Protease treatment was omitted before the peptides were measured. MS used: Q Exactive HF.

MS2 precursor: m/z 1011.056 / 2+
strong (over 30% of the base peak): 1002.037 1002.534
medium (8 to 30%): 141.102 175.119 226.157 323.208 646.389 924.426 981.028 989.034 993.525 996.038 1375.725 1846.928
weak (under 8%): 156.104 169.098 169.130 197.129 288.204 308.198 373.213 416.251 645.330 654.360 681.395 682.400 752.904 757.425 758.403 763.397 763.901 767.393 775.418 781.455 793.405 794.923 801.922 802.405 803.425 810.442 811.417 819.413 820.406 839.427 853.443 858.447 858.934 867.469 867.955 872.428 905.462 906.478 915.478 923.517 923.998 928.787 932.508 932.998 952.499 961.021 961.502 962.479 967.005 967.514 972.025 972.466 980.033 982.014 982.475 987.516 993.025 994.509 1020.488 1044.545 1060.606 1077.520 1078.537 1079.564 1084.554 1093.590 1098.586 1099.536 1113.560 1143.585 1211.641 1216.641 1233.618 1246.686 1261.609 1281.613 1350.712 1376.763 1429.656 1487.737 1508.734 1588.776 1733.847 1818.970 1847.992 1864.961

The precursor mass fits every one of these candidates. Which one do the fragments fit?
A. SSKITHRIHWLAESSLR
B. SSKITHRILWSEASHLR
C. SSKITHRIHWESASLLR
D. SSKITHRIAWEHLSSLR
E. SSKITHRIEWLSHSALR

C - SSKITHRIHWESASLLR.

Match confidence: 99%
Assigned peaks: y1+ 175.12; y2+ 288.20; y6+ 646.39; y7+ 775.42; y8+ 961.50; y9+ 1098.59; y10+ 1211.64; y12++ 752.90; y13++ 803.43; b4+ 416.25; b6+ 654.36; b7+ 810.44; b9+ 1060.61; b10+ 1246.69; b11+ 1375.73; b13++ 767.39; b15++ 867.47; b16++ 924.00; y7-H2O+ 757.43; y7-NH3+ 758.40; y11-NH3+ 1350.71; y13-NH3++ 794.92; b14-H2O++ 801.92; b14-NH3++ 802.41; b15-H2O++ 858.45; b15-NH3++ 858.93; b16-NH3++ 915.48; prec-H2O++ 1002.04; prec-NH3++ 1002.53